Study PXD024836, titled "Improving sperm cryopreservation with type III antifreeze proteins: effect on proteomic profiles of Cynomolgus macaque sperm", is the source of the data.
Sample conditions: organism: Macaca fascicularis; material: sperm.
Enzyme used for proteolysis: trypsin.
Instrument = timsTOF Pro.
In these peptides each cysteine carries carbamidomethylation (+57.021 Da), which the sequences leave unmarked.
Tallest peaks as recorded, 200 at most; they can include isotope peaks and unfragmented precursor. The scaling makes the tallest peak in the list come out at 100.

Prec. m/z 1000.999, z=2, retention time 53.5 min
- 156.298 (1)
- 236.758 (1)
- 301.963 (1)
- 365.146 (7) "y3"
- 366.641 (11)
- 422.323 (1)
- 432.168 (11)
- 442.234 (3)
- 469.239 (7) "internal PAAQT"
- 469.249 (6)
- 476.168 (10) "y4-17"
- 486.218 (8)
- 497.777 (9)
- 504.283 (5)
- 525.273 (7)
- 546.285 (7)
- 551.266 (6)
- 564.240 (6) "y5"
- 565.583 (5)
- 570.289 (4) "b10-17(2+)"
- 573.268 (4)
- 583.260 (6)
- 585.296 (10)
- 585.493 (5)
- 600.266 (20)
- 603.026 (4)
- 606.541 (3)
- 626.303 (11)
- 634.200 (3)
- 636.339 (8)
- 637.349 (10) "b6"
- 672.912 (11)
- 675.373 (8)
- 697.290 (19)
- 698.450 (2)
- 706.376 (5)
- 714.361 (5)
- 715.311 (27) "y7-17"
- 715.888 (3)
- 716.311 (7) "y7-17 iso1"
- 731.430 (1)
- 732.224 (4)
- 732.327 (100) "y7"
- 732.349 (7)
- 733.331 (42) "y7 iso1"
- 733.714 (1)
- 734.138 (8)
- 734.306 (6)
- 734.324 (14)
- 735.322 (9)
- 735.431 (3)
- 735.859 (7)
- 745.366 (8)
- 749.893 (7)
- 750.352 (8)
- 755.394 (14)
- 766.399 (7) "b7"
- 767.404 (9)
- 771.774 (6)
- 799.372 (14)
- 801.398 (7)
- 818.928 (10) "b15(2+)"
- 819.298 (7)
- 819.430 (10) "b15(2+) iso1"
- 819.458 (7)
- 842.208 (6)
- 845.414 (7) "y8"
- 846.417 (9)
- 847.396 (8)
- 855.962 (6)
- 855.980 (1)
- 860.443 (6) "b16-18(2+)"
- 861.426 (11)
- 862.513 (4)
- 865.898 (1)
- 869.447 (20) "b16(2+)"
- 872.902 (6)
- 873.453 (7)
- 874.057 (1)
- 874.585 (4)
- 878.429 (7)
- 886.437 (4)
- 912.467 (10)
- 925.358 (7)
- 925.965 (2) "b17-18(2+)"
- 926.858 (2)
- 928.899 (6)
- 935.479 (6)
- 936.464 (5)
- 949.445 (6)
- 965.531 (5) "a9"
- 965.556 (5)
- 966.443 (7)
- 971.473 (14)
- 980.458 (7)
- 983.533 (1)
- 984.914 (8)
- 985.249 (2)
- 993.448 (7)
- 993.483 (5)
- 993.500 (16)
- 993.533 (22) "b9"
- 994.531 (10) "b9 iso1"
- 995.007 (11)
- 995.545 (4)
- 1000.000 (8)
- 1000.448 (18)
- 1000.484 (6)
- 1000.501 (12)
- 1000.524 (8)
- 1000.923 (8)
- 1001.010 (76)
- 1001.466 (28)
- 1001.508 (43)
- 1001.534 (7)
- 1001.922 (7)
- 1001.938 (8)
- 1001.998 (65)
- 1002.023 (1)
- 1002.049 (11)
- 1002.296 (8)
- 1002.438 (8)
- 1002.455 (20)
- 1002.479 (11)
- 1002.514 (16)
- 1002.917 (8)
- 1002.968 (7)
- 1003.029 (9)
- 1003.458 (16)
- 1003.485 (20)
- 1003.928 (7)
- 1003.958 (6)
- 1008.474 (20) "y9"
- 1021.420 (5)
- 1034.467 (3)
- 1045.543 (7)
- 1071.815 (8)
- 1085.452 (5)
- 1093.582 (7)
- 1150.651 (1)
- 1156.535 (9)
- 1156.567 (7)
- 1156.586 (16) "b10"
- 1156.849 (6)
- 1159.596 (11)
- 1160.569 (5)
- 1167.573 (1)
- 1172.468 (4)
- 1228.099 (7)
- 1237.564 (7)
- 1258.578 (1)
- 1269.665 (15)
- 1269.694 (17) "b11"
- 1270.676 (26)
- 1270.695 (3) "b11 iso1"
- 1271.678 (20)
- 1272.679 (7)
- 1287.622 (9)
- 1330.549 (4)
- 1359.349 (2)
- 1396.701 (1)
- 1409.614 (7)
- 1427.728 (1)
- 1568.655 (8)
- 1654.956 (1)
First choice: VSTHVIENIYLPAAQTMN (prob. 90%)
Modifications: none; Molecular formula: C88H141N23O28S; Intensity explained: 24%; Bond coverage: 8 of 17; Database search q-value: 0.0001; Neutral mass: 1999.983 Da; Order taken from the database: V1-I6, N8-I9, P12-A13, A14-Q15, M17-N18